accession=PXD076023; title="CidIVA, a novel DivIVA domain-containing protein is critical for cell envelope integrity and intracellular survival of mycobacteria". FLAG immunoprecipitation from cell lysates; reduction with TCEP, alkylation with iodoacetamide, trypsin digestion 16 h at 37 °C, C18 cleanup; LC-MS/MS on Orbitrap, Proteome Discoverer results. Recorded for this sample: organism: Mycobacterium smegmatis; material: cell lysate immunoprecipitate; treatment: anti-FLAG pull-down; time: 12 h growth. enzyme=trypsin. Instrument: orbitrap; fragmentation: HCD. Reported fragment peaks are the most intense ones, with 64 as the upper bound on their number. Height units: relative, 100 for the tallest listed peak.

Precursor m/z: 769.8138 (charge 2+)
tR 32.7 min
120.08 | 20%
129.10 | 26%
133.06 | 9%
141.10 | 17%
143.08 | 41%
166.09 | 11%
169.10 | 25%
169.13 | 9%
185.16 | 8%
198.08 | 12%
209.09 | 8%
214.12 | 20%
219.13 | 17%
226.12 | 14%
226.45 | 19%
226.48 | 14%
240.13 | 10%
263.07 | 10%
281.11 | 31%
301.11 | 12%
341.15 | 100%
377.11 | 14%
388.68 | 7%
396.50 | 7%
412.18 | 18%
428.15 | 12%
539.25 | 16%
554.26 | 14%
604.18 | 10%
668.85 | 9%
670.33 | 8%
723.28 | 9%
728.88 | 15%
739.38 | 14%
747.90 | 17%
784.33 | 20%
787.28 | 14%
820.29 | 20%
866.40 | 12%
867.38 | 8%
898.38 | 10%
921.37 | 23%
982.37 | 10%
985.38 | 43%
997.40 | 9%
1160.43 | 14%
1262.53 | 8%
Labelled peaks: 166.09 [y1 +F], 281.11 [y2 +D], 428.15 [y3 +M[Oxidation]], 787.28 [y8], 985.38 [y10 +PT], 143.08 [b2 +AA], 214.12 [b3 +A], 554.26 [b7], 866.40 [b11], 921.37 [y10-CH4SO], 226.12 [internal PAG], 240.13 [internal AAP], 341.15 [internal PAGD], 377.11 [internal GGM[Oxidation]D], 539.25 [internal PAGDPT], 120.08 [imm(F)]
Proposed peptide: AAAPAGDPTGGMGGM[Oxidation]DF
Assignment confidence: probable
Alternatives: AAAPAGDPTGGM[Oxidation]GGMDF (unlikely)
PTMs: oxidation on M15
Mass error: -3.0 ppm
Bond coverage: 8 of 16